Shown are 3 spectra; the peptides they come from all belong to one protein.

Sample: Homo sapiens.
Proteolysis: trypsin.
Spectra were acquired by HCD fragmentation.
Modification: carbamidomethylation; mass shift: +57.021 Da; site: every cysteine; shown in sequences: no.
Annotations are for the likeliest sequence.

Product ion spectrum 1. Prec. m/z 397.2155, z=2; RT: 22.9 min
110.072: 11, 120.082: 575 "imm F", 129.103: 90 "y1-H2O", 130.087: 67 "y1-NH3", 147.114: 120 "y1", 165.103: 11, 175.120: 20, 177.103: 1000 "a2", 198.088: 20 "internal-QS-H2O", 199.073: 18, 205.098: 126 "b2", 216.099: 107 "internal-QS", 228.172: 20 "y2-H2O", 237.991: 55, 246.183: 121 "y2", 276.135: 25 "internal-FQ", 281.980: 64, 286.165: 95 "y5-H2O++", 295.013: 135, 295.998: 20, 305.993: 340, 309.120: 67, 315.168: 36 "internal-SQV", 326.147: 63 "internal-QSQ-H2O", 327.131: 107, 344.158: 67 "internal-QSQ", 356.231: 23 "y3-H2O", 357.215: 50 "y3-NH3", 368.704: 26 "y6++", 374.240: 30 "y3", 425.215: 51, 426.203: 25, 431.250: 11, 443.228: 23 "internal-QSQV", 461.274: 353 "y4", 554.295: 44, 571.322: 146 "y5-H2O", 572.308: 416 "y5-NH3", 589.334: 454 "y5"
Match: GFQSQVK (0.99)

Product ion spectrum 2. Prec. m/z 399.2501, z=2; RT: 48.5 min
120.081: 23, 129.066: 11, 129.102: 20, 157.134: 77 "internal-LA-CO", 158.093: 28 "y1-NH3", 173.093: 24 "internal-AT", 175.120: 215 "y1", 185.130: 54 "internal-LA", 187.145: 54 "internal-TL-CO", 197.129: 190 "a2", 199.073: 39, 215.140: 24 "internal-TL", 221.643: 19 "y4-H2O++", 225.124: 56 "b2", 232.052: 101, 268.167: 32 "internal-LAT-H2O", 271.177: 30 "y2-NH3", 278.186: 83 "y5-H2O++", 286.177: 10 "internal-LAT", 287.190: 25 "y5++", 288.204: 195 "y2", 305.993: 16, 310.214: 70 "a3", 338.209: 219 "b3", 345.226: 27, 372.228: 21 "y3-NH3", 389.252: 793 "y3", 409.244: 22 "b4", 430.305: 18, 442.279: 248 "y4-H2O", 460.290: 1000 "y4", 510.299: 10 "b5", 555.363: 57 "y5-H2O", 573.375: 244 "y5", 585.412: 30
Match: [-17.0265]-QLLATLR (0.99)

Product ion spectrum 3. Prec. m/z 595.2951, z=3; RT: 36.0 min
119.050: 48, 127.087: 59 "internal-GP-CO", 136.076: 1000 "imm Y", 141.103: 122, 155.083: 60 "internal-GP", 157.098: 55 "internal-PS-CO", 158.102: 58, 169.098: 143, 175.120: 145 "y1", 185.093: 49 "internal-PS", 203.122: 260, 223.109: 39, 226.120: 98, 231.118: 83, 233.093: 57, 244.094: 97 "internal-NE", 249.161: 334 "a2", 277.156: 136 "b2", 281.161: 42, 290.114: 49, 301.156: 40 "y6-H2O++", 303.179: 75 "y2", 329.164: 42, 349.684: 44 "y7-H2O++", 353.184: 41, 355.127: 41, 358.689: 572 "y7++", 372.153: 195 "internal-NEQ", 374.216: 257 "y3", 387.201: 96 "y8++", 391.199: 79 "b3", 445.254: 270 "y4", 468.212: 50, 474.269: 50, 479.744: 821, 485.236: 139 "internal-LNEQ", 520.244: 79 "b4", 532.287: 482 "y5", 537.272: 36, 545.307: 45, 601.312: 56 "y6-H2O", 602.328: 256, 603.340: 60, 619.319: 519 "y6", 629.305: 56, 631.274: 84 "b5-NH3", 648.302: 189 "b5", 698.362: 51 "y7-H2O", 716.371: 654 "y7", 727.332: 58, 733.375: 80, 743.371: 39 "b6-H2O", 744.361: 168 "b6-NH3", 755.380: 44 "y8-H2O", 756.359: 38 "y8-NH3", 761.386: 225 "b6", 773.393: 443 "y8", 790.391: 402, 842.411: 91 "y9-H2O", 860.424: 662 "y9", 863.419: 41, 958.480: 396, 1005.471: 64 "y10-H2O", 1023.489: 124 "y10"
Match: YLNEQLYSGPSSAAQR (0.99)

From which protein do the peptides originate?
Ribosomal RNA-processing protein 8 (RRP8, O43159).

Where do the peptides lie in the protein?
QLLATLR (39-45), YLNEQLYSGPSSAAQR (253-268), GFQSQVK (283-289).

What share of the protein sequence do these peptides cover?
They cover 7% of the protein, 30 of its 456 residues.